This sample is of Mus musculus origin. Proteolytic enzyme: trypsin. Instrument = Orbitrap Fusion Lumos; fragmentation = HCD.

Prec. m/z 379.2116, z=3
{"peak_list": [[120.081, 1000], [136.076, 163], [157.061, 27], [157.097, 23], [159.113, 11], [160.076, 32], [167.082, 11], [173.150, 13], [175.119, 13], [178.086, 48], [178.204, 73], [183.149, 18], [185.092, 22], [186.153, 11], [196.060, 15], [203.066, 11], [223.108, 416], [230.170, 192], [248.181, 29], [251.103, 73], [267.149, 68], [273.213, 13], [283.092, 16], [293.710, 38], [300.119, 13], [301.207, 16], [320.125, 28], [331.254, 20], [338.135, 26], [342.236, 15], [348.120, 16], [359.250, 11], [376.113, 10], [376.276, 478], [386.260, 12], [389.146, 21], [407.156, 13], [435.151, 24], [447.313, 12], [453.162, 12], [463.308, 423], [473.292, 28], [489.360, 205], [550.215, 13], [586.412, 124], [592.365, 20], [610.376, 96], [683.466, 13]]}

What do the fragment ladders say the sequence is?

Neutral precursor mass: 1134.613 Da, from m/z 379.2116 at charge 3+.

Beginning at water plus a proton (19.018), read the y ions from the C-terminus:
y1 376.276: +357.258 = K(+229.16)
y2 489.360: +113.084 = L/I
y3 586.412: +97.052 = P
y4 683.466: +97.054 = P
From the end of the y ladder to the whole peptide (MH+): 452.15 = a gap that this step does not resolve

b series from the N-terminal end, starting value H+ (1.007):
b2 251.103: +250.096 = a gap (could be S + Y, in either order)
b3 338.135: +87.032 = S
b4 453.162: +115.027 = D
b5 550.215: +97.053 = P
Between the last b ion and the whole peptide (MH+ - H2O): 567.39 = a gap that this step does not resolve

The steps fix [gap 250.096]SDPPLK[TMT6plex], where a mass stands for residues that they leave open. Read L as L or I.

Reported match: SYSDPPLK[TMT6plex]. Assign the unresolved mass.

SY accounts for the 250.096 gap (calc. 250.095).
Whole peptide: calculated 1134.612 Da, measured 1134.613.

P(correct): 0.99
Fragment annotation:
376.276: y(1)+
489.360: y(2)+
586.412: y(3)+
293.710: y(3)++
683.466: y(4)+
342.236: y(4)++
251.103: b(2)+
338.135: b(3)+
453.162: b(4)+
550.215: b(5)+
359.250: y(1)-NH3+
320.125: b(3)-H2O+
435.151: b(4)-H2O+
223.108: a(2)+
203.066: internal SD
300.119: internal SDP
136.076: immonium Y
230.170: cleaved tag